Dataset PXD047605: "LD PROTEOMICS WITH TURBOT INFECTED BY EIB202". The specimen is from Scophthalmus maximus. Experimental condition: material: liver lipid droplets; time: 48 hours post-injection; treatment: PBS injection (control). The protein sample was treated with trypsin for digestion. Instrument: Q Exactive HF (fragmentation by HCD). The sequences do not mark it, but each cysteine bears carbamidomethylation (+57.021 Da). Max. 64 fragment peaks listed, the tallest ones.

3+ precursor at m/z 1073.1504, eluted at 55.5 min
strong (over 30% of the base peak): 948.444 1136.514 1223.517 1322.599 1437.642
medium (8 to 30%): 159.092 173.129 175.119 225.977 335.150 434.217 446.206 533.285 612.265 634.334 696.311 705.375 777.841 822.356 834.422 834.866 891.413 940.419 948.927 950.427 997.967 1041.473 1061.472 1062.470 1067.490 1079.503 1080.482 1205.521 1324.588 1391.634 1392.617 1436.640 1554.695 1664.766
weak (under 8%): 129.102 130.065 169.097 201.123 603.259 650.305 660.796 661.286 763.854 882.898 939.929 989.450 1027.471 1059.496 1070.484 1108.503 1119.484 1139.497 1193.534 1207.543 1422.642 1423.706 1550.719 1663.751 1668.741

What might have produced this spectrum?
VEFHHGDQWSPAYNLNWGMNEATVVCR, probability 0.99

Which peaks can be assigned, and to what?
y1 at 175.119; y2 at 335.150; y3 at 434.217; y4 at 533.285; y5 at 634.334; y6 at 705.375; y7 at 834.422; y8 at 948.444; y9 at 1079.503; y10 at 1136.514; y11 at 1322.599; y12 at 1436.640; y14 at 1663.751; y17++ at 997.967; b5 at 650.305; b7 at 822.356; b8 at 950.427; b10 at 1223.517; b10++ at 612.265; b11++ at 660.796; b12 at 1391.634; b12++ at 696.311; b13 at 1554.695; b13++ at 777.841; b14 at 1668.741; b14++ at 834.866; b15++ at 891.413; b17++ at 1041.473; b24++ at 1392.617; y9-H2O at 1061.472; y9-NH3 at 1062.470; y16-H2O++ at 940.419; y17-NH3++ at 989.450; b9-NH3 at 1119.484; b10-H2O at 1205.521; b10-H2O++ at 603.259; b15-NH3++ at 882.898; b16-NH3++ at 939.929; a2 at 201.123; precursor-NH3+++ at 1067.490; internal-PA at 169.097; internal-PAYN at 446.206; imm. W at 159.092; y12 13C at 1437.642; y14 13C at 1664.766